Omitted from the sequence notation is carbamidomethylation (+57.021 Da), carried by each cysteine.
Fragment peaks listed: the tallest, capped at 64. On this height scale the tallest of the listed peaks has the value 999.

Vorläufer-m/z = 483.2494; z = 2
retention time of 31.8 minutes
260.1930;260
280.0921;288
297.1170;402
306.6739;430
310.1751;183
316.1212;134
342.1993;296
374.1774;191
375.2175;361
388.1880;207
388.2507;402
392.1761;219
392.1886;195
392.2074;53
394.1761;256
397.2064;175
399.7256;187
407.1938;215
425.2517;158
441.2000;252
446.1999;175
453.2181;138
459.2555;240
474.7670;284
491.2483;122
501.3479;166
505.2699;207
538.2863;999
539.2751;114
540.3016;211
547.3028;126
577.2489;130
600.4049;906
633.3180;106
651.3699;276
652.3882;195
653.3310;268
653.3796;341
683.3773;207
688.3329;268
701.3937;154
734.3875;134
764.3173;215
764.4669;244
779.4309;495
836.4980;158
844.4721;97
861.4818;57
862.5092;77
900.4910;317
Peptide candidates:
1. EGQIYDLK (confident)
Formula: C43H68N10O15 | Calculated mass: 964.4866 Da | Cleavages seen: 5 of 7 | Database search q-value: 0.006 | Protein: AsmA-like C-terminal region (SAMN05444388_101196, A0A1M5G061) | Organism: Flavobacterium johnsoniae | Precursor neutral mass: 964.484 Da | Order taken from the database: E1-G2, L7-K8
Annotated peaks: 260.1930 [y2], 297.1170 [b3-H2O], 375.2175 [y3], 538.2863 [y4], 651.3699 [y5], 779.4309 [y6]

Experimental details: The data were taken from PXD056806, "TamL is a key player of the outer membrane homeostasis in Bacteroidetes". The biological material was derived from Flavobacterium johnsoniae. Sample conditions: medium: CYE medium. The proteins had been digested by trypsin. Mass spectrometer used: timsTOF Pro.